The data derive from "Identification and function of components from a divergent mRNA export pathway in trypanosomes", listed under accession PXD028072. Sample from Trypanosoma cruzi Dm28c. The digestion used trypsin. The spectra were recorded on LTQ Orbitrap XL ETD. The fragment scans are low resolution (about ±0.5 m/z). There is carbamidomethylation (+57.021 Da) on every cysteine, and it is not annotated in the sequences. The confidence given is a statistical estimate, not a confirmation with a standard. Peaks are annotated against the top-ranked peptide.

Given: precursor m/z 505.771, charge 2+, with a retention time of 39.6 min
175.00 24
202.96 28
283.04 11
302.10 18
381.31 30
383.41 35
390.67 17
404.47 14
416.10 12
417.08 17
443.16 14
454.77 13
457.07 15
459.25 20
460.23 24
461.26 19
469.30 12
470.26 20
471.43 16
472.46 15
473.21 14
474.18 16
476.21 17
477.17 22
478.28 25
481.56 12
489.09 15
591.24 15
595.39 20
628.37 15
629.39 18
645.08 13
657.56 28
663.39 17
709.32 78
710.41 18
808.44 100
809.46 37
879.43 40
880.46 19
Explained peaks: 381.31 (y3), 595.39 (y5), 709.32 (y6), 808.44 (y7), 879.43 (y8), 202.96 (b2), 302.10 (b3), 416.10 (b4), 175.00 (a2), 710.41 (y6 13C), 809.46 (y7 13C), 880.46 (y8 13C)
Putative peptide: MAVNTLAYK (confidence 0.99)
Formula: C45H75N11O13S; Monoisotopic mass: 1009.5267 Da; Matched intensity: 46%; Bond coverage: 5 of 8; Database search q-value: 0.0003; Precursor neutral mass: 1009.527 Da